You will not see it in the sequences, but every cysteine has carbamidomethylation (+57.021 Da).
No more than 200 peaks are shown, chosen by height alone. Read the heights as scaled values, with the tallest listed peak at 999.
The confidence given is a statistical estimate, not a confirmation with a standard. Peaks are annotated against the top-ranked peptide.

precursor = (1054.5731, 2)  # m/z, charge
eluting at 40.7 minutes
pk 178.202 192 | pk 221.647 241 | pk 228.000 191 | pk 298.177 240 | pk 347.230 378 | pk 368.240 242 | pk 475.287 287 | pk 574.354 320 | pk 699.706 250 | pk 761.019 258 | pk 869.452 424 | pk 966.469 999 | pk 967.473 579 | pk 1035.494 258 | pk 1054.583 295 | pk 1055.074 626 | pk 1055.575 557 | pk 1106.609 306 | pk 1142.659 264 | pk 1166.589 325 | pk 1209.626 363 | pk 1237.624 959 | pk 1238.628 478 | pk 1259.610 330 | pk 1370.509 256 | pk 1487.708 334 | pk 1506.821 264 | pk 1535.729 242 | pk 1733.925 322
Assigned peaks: 966.469: b8, 1237.624: b11, 967.473: b8 M+1, 1238.628: b11 M+1, 347.230: y3, 1209.626: a11, 1166.589: b10, 574.354: y6, 475.287: y5, 1035.494: b9-H2O, 298.177: internal PSI
Putative IDs:
  SRPYLFSN[Deamidated]SLAPSIVGASIK, highly likely, 85%
Molecular formula: C96H154N24O29
Monoisotopic mass: 2107.1314 Da
Mass error: +0.1 ppm
Share of listed intensity explained: 48%
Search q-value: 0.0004
Order not shown by the fragments: S1-N8, S9-L10, P12-I14, G16-A17, S18-K20

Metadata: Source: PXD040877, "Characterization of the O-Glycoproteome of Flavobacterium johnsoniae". Sampled organism(s): Flavobacterium johnsoniae UW101. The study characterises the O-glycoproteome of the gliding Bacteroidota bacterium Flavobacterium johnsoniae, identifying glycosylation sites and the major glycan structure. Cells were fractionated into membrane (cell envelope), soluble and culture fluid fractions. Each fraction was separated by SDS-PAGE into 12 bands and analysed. Conditions of this sample: strain: UW101; extract: SDS-PAGE gel bands, trypsin digest. Protein cleavage by trypsin. Instrument used: Orbitrap Fusion Lumos.